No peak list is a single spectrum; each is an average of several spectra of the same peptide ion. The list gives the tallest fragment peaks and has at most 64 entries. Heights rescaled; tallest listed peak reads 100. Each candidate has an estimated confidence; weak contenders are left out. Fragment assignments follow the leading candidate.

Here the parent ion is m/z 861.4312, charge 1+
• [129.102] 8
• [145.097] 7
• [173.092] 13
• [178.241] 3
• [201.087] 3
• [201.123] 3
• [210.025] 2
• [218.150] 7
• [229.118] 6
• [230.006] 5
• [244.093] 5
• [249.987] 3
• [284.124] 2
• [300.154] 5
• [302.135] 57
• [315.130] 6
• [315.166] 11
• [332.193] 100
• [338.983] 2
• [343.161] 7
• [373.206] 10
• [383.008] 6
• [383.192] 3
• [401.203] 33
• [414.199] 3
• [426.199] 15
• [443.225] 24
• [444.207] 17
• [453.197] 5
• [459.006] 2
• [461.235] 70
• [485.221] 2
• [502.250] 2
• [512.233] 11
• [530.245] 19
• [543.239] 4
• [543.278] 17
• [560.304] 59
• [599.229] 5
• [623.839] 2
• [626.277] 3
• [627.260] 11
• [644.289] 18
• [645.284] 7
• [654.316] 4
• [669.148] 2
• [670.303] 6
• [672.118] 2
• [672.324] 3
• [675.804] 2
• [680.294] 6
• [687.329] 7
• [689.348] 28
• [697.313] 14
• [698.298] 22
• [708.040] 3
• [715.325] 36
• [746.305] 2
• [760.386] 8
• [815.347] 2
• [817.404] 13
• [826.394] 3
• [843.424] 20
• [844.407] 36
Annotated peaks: y1-18 129.102; a2 145.097; b2 173.092; int(AE) 201.087; int(EV-28) 201.123; y2 218.150; int(EV) 229.118; int(EN) 244.093; int(AEV) 300.154; b3 302.135; int(ENA) 315.130; y3 332.193; int(VEN) 343.161; a4 373.206; b4-18 383.192; b4 401.203; int(VENA) 414.199; y4-18 443.225; y4-17 444.207; y4 461.235; a5 502.250; b5-18 512.233; b5 530.245; y5-17 543.278; y5 560.304; b6-18 626.277; b6-17 627.260; b6 644.289; b6+i 645.284; y6-17 672.324; a7 687.329; y6 689.348; b7-18 697.313; b7-17 698.298; b7 715.325; y7 760.386; precursor-18 843.424; precursor-17 844.407
Ranked matches: {"TAEVENAK": "near certain"}
Modifications: none
Theoretical neutral mass: 860.4240 Da
Bond coverage: 7 of 7

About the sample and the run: Sample origin: Homo sapiens. Fragmentation used: HCD.